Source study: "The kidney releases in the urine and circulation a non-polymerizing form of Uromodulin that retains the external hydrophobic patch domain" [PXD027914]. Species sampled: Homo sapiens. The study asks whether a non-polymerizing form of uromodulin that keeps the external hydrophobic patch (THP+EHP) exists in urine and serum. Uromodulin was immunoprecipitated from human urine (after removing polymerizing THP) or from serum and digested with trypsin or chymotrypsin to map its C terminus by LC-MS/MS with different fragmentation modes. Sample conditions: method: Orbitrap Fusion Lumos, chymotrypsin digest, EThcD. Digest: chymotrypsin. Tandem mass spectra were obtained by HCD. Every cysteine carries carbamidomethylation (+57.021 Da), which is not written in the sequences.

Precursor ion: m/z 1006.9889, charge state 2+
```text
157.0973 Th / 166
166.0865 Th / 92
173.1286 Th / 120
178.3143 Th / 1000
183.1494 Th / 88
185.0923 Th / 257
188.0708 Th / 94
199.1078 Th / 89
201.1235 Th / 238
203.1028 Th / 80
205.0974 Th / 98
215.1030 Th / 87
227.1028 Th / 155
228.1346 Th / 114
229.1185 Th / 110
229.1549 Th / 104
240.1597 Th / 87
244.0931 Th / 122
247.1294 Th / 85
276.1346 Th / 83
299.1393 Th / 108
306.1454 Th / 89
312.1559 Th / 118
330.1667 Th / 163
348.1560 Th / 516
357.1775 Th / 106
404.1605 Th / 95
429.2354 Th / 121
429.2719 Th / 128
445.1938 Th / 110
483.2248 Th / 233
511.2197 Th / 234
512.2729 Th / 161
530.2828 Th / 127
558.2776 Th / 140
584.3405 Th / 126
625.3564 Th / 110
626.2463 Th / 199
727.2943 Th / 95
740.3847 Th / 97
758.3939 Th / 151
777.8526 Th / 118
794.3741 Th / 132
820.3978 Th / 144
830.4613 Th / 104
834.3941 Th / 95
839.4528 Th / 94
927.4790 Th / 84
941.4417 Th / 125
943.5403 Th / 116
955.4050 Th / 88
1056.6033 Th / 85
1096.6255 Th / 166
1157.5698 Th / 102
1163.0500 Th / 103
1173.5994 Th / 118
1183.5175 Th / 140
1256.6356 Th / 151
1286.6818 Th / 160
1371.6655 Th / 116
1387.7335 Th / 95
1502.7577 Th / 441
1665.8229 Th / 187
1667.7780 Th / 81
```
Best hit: SPYYN[+0.9840]TIDDLKDQIVDL (0.99)
Modifications: deamidation on N5; Molecular formula: C90H137N19O33; Mass error: +0.3 ppm; Intensity explained: 45%; Bond coverage: 13 of 16; Source protein: Keratin, type I cytoskeletal 9 (KRT9, P35527); Residues: 202-218
Fragment assignments: 157.0973 is a2 | 185.0923 is b2 | 229.1185 is y2-H2O | 247.1294 is y2 | 312.1559 is int(N[+0.9840]TI-H2O) | 330.1667 is int(N[+0.9840]TI) | 348.1560 is b3 | 357.1775 is int(DQI) | 445.1938 is int(N[+0.9840]TID) | 483.2248 is a4 | 511.2197 is b4 | 626.2463 is b5 | 727.2943 is b6 | 777.8526 is b13++ | 830.4613 is y7 | 834.3941 is b14++ | 941.4417 is b16++ | 943.5403 is y8 | 955.4050 is b8 | 1173.5994 is y10 | 1183.5175 is b10 | 1286.6818 is y11 | 1387.7335 is y12 | 1502.7577 is y13 | 1665.8229 is y14 | 1667.7780 is b14